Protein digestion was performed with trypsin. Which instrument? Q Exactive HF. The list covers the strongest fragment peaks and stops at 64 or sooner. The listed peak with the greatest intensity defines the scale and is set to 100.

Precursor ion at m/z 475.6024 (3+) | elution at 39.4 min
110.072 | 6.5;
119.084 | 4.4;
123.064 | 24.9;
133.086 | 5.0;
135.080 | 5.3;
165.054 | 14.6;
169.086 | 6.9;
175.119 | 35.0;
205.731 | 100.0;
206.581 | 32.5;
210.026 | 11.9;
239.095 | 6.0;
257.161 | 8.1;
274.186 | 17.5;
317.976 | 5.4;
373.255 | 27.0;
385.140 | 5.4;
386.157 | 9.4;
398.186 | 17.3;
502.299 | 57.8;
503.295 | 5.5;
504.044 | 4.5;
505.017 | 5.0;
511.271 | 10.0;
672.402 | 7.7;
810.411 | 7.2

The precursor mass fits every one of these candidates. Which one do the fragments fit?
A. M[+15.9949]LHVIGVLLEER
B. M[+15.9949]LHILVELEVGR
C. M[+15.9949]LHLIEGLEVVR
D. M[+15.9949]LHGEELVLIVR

C

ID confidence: 0.99
Assignments: 110.072 (Imm-H), 175.119 (y1), 257.161 (y2-NH3), 274.186 (y2), 373.255 (y3), 398.186 (b3), 502.299 (y4), 511.271 (b4), 672.402 (y6), 810.411 (b7)